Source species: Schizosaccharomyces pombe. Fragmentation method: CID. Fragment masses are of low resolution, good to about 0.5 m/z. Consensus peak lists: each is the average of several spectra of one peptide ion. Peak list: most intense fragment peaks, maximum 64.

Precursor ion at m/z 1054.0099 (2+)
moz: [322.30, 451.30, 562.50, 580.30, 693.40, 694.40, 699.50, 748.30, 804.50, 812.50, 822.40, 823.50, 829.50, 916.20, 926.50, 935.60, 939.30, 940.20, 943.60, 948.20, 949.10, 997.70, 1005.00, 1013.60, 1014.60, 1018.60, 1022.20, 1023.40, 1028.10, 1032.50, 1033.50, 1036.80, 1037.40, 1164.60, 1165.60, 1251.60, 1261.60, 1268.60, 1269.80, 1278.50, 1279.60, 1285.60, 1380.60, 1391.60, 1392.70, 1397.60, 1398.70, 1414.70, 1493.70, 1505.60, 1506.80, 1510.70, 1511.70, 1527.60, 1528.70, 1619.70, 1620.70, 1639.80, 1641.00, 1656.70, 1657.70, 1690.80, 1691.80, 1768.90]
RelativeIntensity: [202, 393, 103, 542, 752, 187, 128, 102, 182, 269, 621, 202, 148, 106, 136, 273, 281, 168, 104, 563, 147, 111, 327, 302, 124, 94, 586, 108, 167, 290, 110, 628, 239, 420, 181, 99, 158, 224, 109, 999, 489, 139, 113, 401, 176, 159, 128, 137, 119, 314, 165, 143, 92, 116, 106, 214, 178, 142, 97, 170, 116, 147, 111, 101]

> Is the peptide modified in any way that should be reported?
Yes. What should be reported: oxidation on M4.

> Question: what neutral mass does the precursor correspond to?
The expression (m/z − 1.00728) × 2 evaluates to 2106.005 Da.

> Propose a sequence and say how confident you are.
LVGM(ox)ANNLNDNLELEEFR 99%

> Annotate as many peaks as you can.
322.30 is y2, 451.30 is y3, 580.30 is y4, 693.40 is y5, 694.40 is y5 13C, 699.50 is b7-NH3, 804.50 is y6-H2O, 812.50 is b8-NH3, 822.40 is y6, 823.50 is y6 13C, 829.50 is b8, 926.50 is b9-NH3, 935.60 is y7, 943.60 is b9, 948.20 is y16 2+, 997.70 is y17 2+, 1032.50 is y8-NH3, 1033.50 is y8-NH3 13C, 1164.60 is y9, 1165.60 is y9 13C, 1261.60 is y10-NH3, 1268.60 is b12-NH3, 1278.50 is y10, 1279.60 is y10 13C, 1285.60 is b12, 1391.60 is y11, 1392.70 is y11 13C, 1397.60 is b13-NH3, 1398.70 is b13-NH3 13C, 1414.70 is b13, 1505.60 is y12, 1510.70 is b14-NH3, 1511.70 is b14-NH3 13C, 1527.60 is b14, 1528.70 is b14 13C, 1619.70 is y13, 1620.70 is y13 13C, 1639.80 is b15-NH3, 1641.00 is b15-NH3 13C, 1656.70 is b15, 1657.70 is b15 13C, 1690.80 is y14, 1691.80 is y14 13C, 1768.90 is b16-NH3

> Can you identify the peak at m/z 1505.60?
The signal at m/z 1505.60 is annotated y12: the last 12 residues (NLNDNLELEEFR), charge 1+.

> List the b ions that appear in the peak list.
b8, b9, b12, b13, b14 and b15.

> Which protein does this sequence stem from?
Pentafunctional AROM polypeptide (aro1, Q9P7R0), residues 1212 to 1229.

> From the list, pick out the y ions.
y2, y3, y4, y5, y6, y7, y9, y10, y11, y12, y13, y14, y16 and y17.